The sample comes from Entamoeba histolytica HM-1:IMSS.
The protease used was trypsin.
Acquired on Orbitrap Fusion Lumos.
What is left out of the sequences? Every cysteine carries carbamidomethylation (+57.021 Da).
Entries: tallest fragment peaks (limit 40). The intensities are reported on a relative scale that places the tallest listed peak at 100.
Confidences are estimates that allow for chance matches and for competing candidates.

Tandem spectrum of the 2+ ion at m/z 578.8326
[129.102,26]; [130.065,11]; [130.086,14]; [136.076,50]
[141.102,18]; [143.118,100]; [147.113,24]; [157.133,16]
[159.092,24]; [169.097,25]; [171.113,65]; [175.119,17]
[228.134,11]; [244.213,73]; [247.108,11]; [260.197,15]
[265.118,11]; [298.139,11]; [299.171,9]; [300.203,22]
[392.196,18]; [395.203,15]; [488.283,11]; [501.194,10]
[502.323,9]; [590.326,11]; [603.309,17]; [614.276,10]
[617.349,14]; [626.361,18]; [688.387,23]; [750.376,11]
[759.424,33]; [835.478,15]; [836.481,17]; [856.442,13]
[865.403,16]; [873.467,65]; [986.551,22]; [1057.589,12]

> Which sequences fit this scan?
  VAINAADEILK: high, 99%

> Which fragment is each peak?
| m/z | ion |
|---|---|
| 129.102 | y1-H2O |
| 130.086 | y1-NH3 |
| 143.118 | a2 |
| 147.113 | y1 |
| 171.113 | b2 |
| 228.134 | internal IN |
| 260.197 | y2 |
| 299.171 | internal AIN |
| 502.323 | y4 |
| 617.349 | y5 |
| 688.387 | y6 |
| 759.424 | y7 |
| 856.442 | y8-NH3 |
| 873.467 | y8 |
| 986.551 | y9 |
| 1057.589 | y10 |